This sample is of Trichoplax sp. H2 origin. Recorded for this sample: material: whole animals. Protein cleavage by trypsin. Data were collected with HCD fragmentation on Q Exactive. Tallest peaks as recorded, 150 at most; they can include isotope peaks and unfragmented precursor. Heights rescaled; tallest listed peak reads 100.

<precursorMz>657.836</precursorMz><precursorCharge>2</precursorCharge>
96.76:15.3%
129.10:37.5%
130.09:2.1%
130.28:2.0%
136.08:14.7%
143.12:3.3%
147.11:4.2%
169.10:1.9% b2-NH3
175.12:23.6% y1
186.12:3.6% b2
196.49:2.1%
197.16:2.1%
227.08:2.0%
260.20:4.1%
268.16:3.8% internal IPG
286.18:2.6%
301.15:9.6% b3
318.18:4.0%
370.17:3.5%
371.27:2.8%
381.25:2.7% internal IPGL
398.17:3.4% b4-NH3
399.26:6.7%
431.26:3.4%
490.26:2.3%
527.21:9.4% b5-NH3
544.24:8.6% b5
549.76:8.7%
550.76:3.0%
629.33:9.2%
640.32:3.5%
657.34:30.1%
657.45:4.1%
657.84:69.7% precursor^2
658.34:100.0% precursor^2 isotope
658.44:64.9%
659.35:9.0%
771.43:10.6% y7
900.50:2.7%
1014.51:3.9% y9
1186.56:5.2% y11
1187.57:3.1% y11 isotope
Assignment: KGDNEIPGLTDR, 90%
Mods: none | Chemical formula: C54H91N17O21 | Theoretical neutral mass: 1313.6575 Da | Matched intensity: 51% | Backbone bonds with an ion: 5 of 11 | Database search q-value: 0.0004 | Protein: 40S ribosomal protein S6 (TRIADDRAFT_63768, B3RSK1) | Position in protein: 154-165 | Precursor neutral mass: 1313.657 Da